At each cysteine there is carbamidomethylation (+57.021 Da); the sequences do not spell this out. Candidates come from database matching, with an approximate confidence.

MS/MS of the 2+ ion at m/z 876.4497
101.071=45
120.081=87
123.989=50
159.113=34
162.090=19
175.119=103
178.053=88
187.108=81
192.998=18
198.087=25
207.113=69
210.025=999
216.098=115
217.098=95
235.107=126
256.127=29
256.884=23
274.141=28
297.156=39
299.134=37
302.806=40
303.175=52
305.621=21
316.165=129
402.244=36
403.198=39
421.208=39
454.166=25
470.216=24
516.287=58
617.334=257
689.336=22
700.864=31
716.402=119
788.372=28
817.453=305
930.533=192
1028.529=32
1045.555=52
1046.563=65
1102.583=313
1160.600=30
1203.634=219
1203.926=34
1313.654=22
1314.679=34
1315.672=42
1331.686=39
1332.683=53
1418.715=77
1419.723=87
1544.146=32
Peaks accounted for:
* 101.071 = imm. Q
* 120.081 = imm. F
* 159.113 = internal SV-CO
* 175.119 = y1+
* 187.108 = internal SV
* 198.087 = internal SQ-H2O
* 207.113 = a2+
* 216.098 = internal SQ
* 217.098 = b2-H2O+
* 235.107 = b2+
* 256.127 = internal SVS-H2O
* 274.141 = internal SVS
* 303.175 = y2+
* 316.165 = b3-H2O+
* 402.244 = y3+
* 403.198 = b4-H2O+
* 421.208 = b4+
* 516.287 = y4+
* 617.334 = y5+
* 700.864 = y13-H2O++
* 716.402 = y6+
* 817.453 = y7+
* 930.533 = y8+
* 1028.529 = y9-NH3+
* 1045.555 = y9+
* 1046.563 = y9+ M+1
* 1102.583 = y10+
* 1203.634 = y11+
* 1331.686 = y12+
* 1332.683 = y12+ M+1
* 1418.715 = y13+
* 1419.723 = y13+ M+1
ID: FSVSQTGDLTVTNVQR 0.99
Modifications: none
Calculated mass: 1750.8850 Da
Precursor error: -0.1 ppm
Matched intensity: 65%
Backbone bonds with an ion: 14 of 15
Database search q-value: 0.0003
Source protein: Roundabout homolog 1 (Robo1, O55005)
Position in protein: 405-420
Measured neutral mass: 1750.885 Da

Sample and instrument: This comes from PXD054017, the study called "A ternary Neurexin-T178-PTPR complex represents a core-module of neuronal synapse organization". The study covers Mus musculus and Rattus norvegicus. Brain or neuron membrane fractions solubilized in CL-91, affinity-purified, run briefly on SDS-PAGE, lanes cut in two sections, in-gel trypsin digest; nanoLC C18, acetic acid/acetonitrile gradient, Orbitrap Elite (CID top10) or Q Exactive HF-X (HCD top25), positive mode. Enzymatic digestion was performed using trypsin.